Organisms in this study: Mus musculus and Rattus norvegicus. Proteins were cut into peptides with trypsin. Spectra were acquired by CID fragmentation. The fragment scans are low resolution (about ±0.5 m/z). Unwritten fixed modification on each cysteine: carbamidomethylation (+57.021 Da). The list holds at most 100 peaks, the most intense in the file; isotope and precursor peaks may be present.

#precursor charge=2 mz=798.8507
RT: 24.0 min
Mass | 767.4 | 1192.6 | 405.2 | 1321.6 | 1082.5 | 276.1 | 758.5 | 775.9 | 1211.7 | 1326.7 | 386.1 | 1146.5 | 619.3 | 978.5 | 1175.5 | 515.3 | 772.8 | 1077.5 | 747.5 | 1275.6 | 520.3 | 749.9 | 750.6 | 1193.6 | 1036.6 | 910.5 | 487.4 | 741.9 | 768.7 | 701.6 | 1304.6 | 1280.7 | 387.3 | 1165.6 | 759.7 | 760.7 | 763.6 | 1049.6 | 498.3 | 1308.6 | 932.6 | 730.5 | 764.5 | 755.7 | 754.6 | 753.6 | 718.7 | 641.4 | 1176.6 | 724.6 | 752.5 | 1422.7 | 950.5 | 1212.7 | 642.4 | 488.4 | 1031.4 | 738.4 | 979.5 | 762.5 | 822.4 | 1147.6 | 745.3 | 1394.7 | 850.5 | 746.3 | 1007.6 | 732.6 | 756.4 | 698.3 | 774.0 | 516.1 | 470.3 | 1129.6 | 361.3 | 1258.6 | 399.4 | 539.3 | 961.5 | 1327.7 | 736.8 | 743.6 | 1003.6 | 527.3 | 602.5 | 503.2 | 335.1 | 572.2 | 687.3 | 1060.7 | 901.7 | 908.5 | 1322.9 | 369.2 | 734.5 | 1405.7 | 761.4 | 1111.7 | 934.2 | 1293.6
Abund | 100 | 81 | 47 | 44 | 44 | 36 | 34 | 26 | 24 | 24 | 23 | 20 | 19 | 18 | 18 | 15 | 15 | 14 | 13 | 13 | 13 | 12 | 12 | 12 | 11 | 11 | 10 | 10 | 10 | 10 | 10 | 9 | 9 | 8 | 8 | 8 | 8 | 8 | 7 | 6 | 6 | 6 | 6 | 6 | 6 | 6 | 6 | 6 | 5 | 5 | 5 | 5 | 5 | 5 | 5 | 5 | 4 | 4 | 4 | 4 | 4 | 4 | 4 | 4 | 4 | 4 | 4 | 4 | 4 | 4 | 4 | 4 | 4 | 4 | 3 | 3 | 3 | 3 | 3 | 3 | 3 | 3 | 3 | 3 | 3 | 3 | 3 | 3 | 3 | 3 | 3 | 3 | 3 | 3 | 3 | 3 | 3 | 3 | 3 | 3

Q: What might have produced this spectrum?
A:
1. NRDEGS[Formyl]YQVDETR 90%

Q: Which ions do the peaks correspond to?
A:
276.1 y2
369.2 b3-NH3
386.1 b3
387.3 b3 13C
405.2 y3
487.4 a4
498.3 b4-NH3
503.2 y4-NH3
515.3 b4
520.3 y4
572.2 b5
619.3 y5
687.3 b6
730.5 y6-NH3
741.9 y12 2+
747.5 y6
850.5 b7
910.5 y7
961.5 b8-NH3
978.5 b8
979.5 b8 13C
1007.6 y8-H2O
1077.5 b9
1082.5 y9
1175.5 b10-NH3
1176.6 b10-NH3 13C
1192.6 b10
1193.6 b10 13C
1211.7 y10
1212.7 y10 13C
1304.6 b11-NH3
1308.6 y11-H2O
1321.6 b11
1326.7 y11
1327.7 y11 13C
1405.7 b12-NH3
1422.7 b12

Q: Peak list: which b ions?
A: b3, b4, b5, b6, b7, b8, b9, b10, b11 and b12.

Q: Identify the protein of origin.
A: Neurexin-3 (Nrxn3, Q6P9K9, Mus musculus), residues 1522 to 1534; it is shared, with other genes numbering 3.

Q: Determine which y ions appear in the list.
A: y2, y3, y4, y5, y6, y7, y9, y10, y11 and y12.